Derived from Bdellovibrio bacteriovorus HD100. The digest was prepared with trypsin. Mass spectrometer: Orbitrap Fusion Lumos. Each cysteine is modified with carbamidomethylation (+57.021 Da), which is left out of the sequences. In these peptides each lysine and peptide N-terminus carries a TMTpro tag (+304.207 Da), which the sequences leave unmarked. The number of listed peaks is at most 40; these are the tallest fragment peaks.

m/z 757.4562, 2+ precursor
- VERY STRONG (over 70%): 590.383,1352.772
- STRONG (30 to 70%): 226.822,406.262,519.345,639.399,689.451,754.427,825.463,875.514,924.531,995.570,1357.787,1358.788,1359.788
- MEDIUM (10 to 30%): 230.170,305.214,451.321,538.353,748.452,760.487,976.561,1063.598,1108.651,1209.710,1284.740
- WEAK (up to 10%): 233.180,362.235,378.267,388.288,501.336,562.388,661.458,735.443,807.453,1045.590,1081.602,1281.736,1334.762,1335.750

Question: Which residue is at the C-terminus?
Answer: K, that is, lysine.

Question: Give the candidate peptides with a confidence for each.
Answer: TLAVADTSK
Reliability: 99%

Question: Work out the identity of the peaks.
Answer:
mz,ion
305.214,whole tag
378.267,a1
406.262,b1
451.321,y1
501.336,b2-H2O
519.345,b2
538.353,y2
562.388,a3
590.383,b3
639.399,y3
661.458,a4
689.451,b4
748.452,parent-H2O(2+)
754.427,y4
760.487,b5
807.453,y5-H2O
825.463,y5
875.514,b6
924.531,y6
976.561,b7
995.570,y7
1045.590,b8-H2O
1063.598,b8
1108.651,y8

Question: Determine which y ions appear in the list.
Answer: y1, y2, y3, y4, y5, y6, y7 and y8.

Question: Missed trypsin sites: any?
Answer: Missed sites: 0.

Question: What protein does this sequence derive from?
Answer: RNA polymerase sigma factor (rp32, Q6MI57), residues 87 to 95.